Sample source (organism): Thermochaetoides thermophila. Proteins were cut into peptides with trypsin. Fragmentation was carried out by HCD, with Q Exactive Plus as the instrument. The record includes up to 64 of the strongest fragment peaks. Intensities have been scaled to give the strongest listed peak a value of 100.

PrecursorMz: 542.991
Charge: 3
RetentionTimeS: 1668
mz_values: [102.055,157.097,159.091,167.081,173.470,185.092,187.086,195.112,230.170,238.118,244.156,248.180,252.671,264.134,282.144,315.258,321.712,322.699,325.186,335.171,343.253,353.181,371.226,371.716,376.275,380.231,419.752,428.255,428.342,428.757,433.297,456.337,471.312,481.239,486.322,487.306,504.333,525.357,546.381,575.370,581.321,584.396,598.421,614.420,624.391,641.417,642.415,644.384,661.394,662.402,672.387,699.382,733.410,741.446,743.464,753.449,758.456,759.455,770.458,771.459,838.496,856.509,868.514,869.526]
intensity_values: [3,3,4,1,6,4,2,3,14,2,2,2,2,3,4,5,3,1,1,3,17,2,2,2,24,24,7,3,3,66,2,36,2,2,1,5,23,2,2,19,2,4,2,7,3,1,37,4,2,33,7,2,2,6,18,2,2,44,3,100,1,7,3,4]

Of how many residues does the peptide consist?
10 amino acid residues.

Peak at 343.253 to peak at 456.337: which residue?
Taking the difference yields 113.084, in agreement with leucine or isoleucine (L/I), residue mass 113.084.

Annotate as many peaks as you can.
376.28: y1 +K(tmt), 504.33: y2 +Q, 252.67: y2++, 575.37: y3 +A, 662.40: y4 +S, 759.46: y5 +P, 380.23: y5++, 856.51: y6 +P, 428.76: y6++, 343.25: b1 +(tmt)-L, 456.34: b2 +L, 642.42: b3 +W, 771.46: b4 +E, 868.51: b5 +P, 486.32: y2-H2O, 487.31: y2-NH3, 244.16: y2-NH3++, 322.70: y4-H2O++, 741.45: y5-H2O, 371.23: y5-H2O++, 371.72: y5-NH3++, 838.50: y6-H2O, 419.75: y6-H2O++, 753.45: b4-H2O, 315.26: a1, 428.34: a2, 614.42: a3, 743.46: a4, 157.10: PS-CO internal, 167.08: PS-H2O internal, 185.09: PS internal, 195.11: PP internal, 264.13: PPS-H2O internal, 282.14: PPS internal, 353.18: PPSA internal, 481.24: PPSAQ internal, 102.06: imm. E, 159.09: imm. W, 230.17: cleaved tag

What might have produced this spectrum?
(tmt)-LLWEPPSAQK(tmt) [99%]

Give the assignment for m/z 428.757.
m/z 428.757 is due to y6++, that is, the last 6 residues (PPSAQK), charge 2+.